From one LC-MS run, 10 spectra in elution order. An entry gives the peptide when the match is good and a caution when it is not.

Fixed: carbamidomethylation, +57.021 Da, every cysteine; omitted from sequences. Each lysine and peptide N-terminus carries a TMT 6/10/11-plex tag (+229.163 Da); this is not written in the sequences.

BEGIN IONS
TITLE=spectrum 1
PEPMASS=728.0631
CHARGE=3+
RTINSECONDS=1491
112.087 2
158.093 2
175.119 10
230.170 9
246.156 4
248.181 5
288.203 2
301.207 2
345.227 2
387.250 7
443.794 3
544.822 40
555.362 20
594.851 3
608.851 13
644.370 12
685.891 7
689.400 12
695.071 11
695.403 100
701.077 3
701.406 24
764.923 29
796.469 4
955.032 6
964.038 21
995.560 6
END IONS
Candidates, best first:
- GKELSDQATAS(+79.97)PIVAR isolated at M+1 - more likely than not
- GKELSDQAT(+79.97)ASPIVAR isolated at M+1 - less likely
Localization is not certain.
Species: Homo sapiens
Fragment ions for the first candidate: y1 (175.12), y2 (246.16), y3 (345.23), y5 (555.36), b3++ (387.25), b4++ (443.79), b6++ (544.82), b7++ (608.85), b8++ (644.37), y1-NH3 (158.09), y8-H3PO4 (796.47), y10-H3PO4 (995.56), b9-H2O++ (685.89), b11-H3PO4++ (764.92), precursor-H3PO4+++ (695.07), imm. R-NH3 (112.09), intact tag (230.17), precursor-H3PO4+++ isotope (695.40)

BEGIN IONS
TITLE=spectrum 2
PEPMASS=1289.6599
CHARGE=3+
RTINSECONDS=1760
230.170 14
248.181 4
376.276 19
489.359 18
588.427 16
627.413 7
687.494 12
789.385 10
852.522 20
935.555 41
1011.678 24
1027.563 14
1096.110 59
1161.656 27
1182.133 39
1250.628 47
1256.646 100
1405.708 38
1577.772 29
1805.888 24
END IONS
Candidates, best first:
- RIQPQPPDEDGDHS(+79.97)DKEDEQPQVVVLK isolated at M+1 - almost certain
PTMs: phosphorylation on S14; Chemical formula: C155[13C]12H269N41[15N]3O58P; Calculated mass: 3864.9504 Da; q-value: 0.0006; Species: Homo sapiens
Fragment ions: y1 (376.28), y2 (489.36), y3 (588.43), y4 (687.49), y7 (1011.68), y12++ (935.56), b3 (627.41), b5 (852.52), b8 (1161.66), b12 (1577.77), b12++ (789.39), y15-H3PO4++ (1096.11), y17-H3PO4++ (1182.13), intact tag (230.17)

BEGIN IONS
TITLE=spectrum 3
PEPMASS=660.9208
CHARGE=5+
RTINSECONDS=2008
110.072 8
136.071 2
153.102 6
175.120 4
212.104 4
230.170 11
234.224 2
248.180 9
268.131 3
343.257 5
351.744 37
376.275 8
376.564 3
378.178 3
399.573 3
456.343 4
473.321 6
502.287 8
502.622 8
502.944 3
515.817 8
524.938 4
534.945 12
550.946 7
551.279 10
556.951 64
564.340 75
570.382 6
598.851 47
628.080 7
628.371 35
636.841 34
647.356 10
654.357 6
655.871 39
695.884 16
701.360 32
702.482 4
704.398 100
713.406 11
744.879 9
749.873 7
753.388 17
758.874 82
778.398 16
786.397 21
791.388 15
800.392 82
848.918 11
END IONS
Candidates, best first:
- LLNSTNREDEDT(+79.97)PPNS(+79.97)PNVDLGKR isolated at M+1 - almost certain
PTMs: phosphorylation on T12 and phosphorylation on S16; Chemical formula: C126[13C]8H223N37[15N]2O53P2; Calculated mass: 3298.5638 Da; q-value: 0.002; Species: Homo sapiens
Fragment ions: y1 (175.12), y4 (702.48), y4++ (351.74), y7++ (515.82), y8++ (564.34), y8+++ (376.56), y11++ (753.39), y12+++ (534.95), b1 (343.26), b2 (456.34), b3 (570.38), b9++ (636.84), b10++ (701.36), b11++ (758.87), y9-H3PO4++ (598.85), y10-H3PO4++ (655.87), y11-H3PO4++ (704.40), y11-NH3++ (744.88), b11-H2O++ (749.87), b12-H3PO4++ (800.39), b13-H3PO4++ (848.92), internal PN (212.10), intact tag (230.17)

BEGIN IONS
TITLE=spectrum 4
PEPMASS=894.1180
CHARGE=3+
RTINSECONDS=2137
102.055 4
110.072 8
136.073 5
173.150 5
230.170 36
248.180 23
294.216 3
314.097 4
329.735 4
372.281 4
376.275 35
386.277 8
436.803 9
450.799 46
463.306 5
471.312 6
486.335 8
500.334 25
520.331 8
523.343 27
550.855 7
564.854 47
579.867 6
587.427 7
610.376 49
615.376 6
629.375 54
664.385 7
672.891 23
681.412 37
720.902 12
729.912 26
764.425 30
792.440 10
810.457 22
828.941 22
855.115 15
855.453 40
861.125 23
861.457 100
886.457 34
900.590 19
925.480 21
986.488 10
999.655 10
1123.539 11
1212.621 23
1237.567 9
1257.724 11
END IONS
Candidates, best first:
- KALEVEESNS(+79.97)EDEASFK isolated at M+1 - almost certain
PTMs: phosphorylation on S10; Chemical formula: C104[13C]12H187N23[15N]3O43P; Calculated mass: 2678.3297 Da; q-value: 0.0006; Species: Homo sapiens
Fragment ions: y1 (376.28), y2 (523.34), y3 (610.38), y4 (681.41), y5 (810.46), y6 (925.48), b1 (587.43), b1++ (294.22), b2++ (329.74), b3++ (386.28), b4 (900.59), b4++ (450.80), b5 (999.66), b5++ (500.33), b6++ (564.85), b7++ (629.38), b8++ (672.89), b9++ (729.91), y4-NH3 (664.39), y5-H2O (792.44), y8-H3PO4 (1123.54), b9-H2O++ (720.90), b10-H3PO4++ (764.43), b11-H3PO4++ (828.94), b12-H3PO4++ (886.46), b14-H3PO4++ (986.49), precursor-H3PO4+++ (861.13), imm. E (102.06), intact tag (230.17), precursor-H3PO4+++ isotope (861.46)

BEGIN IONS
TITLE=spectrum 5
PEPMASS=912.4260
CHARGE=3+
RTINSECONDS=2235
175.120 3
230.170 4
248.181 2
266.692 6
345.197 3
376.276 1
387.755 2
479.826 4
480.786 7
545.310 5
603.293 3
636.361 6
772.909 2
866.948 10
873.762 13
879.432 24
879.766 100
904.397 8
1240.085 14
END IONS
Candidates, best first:
- DSGNWDTSGSELS(+79.97)EGELEKR isolated at M+1 - highly likely
- DSGNWDTSGS(+79.97)ELSEGELEKR isolated at M+1 - less likely
Localization is not certain.
PTMs: phosphorylation on S13; Chemical formula: C105[13C]8H179N28[15N]2O46P; Calculated mass: 2733.2536 Da; Species: Homo sapiens
Fragment ions for the first candidate: y1 (175.12), y2++ (266.69), y4++ (387.76), y6++ (480.79), y7++ (545.31), b1 (345.20), b4 (603.29), b6 (904.40), y9-H3PO4++ (636.36), y12-H3PO4++ (772.91), y14-H3PO4++ (866.95), precursor-H3PO4+++ (879.43), intact tag (230.17), precursor-H3PO4+++ isotope (879.77)

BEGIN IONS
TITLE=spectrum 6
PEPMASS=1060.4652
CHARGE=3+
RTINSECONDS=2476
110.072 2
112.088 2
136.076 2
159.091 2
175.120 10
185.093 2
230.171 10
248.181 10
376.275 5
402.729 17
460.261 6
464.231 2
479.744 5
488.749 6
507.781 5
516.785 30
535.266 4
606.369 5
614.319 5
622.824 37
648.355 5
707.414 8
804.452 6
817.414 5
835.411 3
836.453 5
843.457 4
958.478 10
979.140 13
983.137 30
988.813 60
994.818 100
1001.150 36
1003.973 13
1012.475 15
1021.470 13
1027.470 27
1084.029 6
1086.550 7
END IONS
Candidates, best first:
- TEARS(+79.97)SDEENGPPSS(+79.97)PDLDRIAASMR isolated at M+2 - about even
- TEARSS(+79.97)DEENGPPSS(+79.97)PDLDRIAASMR isolated at M+2 - less likely
- T(+79.97)EARSSDEENGPPSS(+79.97)PDLDRIAASMR isolated at M+2 - less likely
Localization is not certain.
Species: Homo sapiens
Fragment ions for the first candidate: y1 (175.12), y4 (464.23), y5 (535.27), y6 (648.36), y7 (804.45), y7++ (402.73), y9++ (516.79), y11++ (622.82), b2 (460.26), y9-H2O++ (507.78), y19-H3PO4++ (1012.48), b6-H3PO4 (843.46), b7-H3PO4 (958.48), b7-H3PO4++ (479.74), imm. R-NH3 (112.09), intact tag (230.17)

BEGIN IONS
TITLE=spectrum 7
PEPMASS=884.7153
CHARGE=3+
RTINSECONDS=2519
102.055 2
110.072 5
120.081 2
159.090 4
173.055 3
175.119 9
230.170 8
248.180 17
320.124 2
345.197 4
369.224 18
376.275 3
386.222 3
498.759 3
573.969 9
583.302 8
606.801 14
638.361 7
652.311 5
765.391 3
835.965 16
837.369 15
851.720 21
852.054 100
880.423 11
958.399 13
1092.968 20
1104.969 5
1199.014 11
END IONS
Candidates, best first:
- DSGYIDCWDSERSDSLS(+79.97)PPR isolated at M+1 - highly likely
PTMs: phosphorylation on S17; Chemical formula: C105[13C]4H165N29[15N]O43PS; Calculated mass: 2650.1210 Da; Species: Homo sapiens
Fragment ions: y1 (175.12), y3 (369.22), b1 (345.20), b4 (652.31), b5 (765.39), b6 (880.42), b14++ (958.40), y6-H3PO4 (638.36), y9-H3PO4++ (498.76), y11-H3PO4++ (606.80), y14-H3PO4++ (837.37), b17-H3PO4++ (1092.97), precursor-H3PO4+++ (851.72), imm. E (102.06), imm. W (159.09), intact tag (230.17), precursor-H3PO4+++ isotope (852.05)

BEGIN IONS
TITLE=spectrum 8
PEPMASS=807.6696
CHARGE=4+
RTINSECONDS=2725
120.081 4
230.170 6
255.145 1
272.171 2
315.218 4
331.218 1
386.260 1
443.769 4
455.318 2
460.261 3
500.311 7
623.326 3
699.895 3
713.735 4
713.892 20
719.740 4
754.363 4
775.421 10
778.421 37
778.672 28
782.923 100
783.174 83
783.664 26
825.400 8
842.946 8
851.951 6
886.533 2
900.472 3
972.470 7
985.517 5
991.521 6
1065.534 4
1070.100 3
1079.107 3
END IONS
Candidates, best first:
- TEYMAFPKPFESSS(+79.97)SIGAEKPR isolated at M+1 - less likely
- TEYMAFPKPFESSSS(+79.97)IGAEKPR isolated at M+1 - less likely
- TEYMAFPKPFES(+79.97)SSSIGAEKPR isolated at M+1 - less likely
- TEYMAFPKPFESS(+79.97)SSIGAEKPR isolated at M+1 - less likely
Localization is not certain.
Species: Homo sapiens
Fragment ions for the first candidate: y2 (272.17), y3++ (315.22), y6 (886.53), y6++ (443.77), y7++ (500.31), b1 (331.22), b2 (460.26), b3 (623.33), b4 (754.36), b5 (825.40), b6 (972.47), b8++ (713.89), b11++ (900.47), y2-NH3 (255.15), y14-H3PO4++ (851.95), y16-H3PO4++ (1079.11), b15-H3PO4++ (1065.53), precursor-H3PO4++++ (782.92), internal PK (455.32), imm. F (120.08), intact tag (230.17), precursor-H3PO4++++ isotope (783.17)

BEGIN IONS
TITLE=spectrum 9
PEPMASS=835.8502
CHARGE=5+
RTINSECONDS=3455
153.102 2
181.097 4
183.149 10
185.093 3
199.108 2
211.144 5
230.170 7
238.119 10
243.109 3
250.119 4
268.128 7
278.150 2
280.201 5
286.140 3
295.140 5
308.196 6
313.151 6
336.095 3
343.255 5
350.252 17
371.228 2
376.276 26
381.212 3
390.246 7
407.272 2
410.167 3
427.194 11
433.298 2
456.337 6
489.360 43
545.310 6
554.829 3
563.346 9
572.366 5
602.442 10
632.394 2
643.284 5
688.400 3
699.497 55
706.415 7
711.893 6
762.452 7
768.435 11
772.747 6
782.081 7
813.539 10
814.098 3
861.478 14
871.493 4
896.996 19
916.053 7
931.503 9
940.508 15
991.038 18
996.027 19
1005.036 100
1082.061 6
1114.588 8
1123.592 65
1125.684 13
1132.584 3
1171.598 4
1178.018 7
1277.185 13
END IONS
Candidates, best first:
- LIHTLDDRTQLWASEPGT(+79.97)PPLPTSLPSQNPILK isolated at M+1 - highly likely
- LIHTLDDRTQLWAS(+79.97)EPGTPPLPTSLPSQNPILK isolated at M+1 - less likely
Localization is not certain.
PTMs: phosphorylation on T18; Chemical formula: C180[13C]8H304N45[15N]2O57P; Calculated mass: 4173.2281 Da; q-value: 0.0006; Species: Homo sapiens
Fragment ions for the first candidate: y1 (376.28), y2 (489.36), y3 (602.44), y4 (699.50), y4++ (350.25), y5 (813.54), y5++ (407.27), y8 (1125.68), y8++ (563.35), y12++ (762.45), y15++ (916.05), b1 (343.26), b2 (456.34), b10++ (711.89), b11++ (768.44), b12++ (861.48), b13++ (897.00), b14++ (940.51), b15++ (1005.04), b17++ (1082.06), y8-NH3++ (554.83), b14-H2O++ (931.50), b15-H2O++ (996.03), b18-H3PO4++ (1123.59), b21-H3PO4++ (1277.19), internal PT-H2O (181.10), internal PL-CO (183.15), internal PS (185.09), internal PT (199.11), internal PL (211.14), internal QN (243.11), internal PTS-H2O (268.13), internal PTS (286.14), internal PSQ-H2O (295.14), internal PPL (308.20), internal PSQ (313.15), internal PGT(+79.97) (336.10), internal PSQN (427.19), internal PGT(+79.97)PPL (643.28), intact tag (230.17)

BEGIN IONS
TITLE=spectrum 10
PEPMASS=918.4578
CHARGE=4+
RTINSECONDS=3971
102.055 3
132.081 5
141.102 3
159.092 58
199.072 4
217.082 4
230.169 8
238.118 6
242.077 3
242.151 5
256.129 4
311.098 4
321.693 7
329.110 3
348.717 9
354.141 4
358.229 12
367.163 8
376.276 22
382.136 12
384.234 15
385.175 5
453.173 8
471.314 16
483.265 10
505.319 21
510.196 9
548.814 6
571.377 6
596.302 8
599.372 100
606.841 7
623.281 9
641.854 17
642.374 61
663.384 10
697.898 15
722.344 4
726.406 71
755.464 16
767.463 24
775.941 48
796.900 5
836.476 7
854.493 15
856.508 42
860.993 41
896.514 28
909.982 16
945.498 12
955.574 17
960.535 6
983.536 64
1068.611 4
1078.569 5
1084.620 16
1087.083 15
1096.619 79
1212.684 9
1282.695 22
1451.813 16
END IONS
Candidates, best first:
- QLQPASELWSS(+79.97)DGAAGLVGS(+79.97)LQEVTIHEK isolated at M+2 - more likely than not
- QLQPASELWS(+79.97)SDGAAGLVGS(+79.97)LQEVTIHEK isolated at M+2 - less likely
Localization is not certain.
Species: Homo sapiens
Fragment ions for the first candidate: y1 (376.28), y2 (505.32), y3 (642.37), y3++ (321.69), y4 (755.46), y5 (856.51), y6 (955.57), y7 (1084.62), y8 (1212.68), y8++ (606.84), y9++ (663.38), y14++ (909.98), y15++ (945.50), b1 (358.23), b2 (471.31), b3 (599.37), b5 (767.46), b6 (854.49), b7 (983.54), b8 (1096.62), b9 (1282.70), y10-H3PO4++ (697.90), y11-H3PO4 (1451.81), y11-H3PO4++ (726.41), y12-H3PO4++ (775.94), y14-H3PO4++ (860.99), y15-H3PO4++ (896.51), y17-H3PO4++ (960.54), b6-H2O (836.48), a3 (571.38), internal SE-H2O (199.07), internal SE (217.08), internal PAS-H2O (238.12), internal LQ (242.15), internal PAS (256.13), internal PASE (385.18), imm. E (102.06), imm. W (159.09), intact tag (230.17)

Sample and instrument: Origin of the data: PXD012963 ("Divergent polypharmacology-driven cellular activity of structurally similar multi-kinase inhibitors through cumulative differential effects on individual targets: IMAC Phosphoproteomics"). Derived from Homo sapiens. Sample conditions: strain: NCI-H1155; material: cells; health: lung cancer cell line; dose: 1 µM; time: 3 h; extract: IMAC phosphopeptide enrichment; tmt channels: DMSO vehicle, foretinib, cabozantinib (duplicates each). Peptides were generated by digestion with trypsin. MS used: Q Exactive.